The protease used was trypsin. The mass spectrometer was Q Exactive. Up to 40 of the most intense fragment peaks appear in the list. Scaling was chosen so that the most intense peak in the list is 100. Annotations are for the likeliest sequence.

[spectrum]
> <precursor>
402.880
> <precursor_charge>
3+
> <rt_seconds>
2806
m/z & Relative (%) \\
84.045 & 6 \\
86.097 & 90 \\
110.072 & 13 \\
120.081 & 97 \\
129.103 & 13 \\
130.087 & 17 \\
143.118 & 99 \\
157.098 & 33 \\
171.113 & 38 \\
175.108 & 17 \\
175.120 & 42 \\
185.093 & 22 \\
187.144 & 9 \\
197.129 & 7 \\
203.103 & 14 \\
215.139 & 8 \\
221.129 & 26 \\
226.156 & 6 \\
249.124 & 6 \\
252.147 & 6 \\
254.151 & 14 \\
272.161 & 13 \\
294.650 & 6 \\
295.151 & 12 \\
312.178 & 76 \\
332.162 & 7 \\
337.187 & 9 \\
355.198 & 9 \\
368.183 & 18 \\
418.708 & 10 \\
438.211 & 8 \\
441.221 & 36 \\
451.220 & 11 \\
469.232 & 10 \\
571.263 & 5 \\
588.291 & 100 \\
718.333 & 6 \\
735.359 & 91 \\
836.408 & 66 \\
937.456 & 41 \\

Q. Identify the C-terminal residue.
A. R = arginine.

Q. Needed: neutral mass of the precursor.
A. 1205.618 Da, which is the difference m/z − 1.00728 multiplied by 3.

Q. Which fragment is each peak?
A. y_1 at 175.120, y_2 at 312.178, y_3 at 441.221, y_4 at 588.291, y_4^2 at 294.650, y_5 at 735.359, y_5^2 at 368.183, y_6 at 836.408, y_6^2 at 418.708, y_7 at 937.456, y_7^2 at 469.232, b_2 at 157.098, y_2-NH3 at 295.151, y_4-NH3 at 571.263, y_5-NH3 at 718.333, a_2 at 129.103, int GL-CO at 143.118, int GL at 171.113, int TT-CO at 175.108, int TT-H2O at 185.093, int LT-CO at 187.144, int LT-H2O at 197.129, int TT at 203.103, int LT at 215.139, int TF-CO at 221.129, int TF at 249.124, int GLT-H2O at 254.151, int GLT at 272.161, immonium E-H2O at 84.045, immonium L/I at 86.097, immonium H at 110.072, immonium F at 120.081

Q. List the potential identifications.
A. VGLTTFFEHR
Certainty: near certain, 99%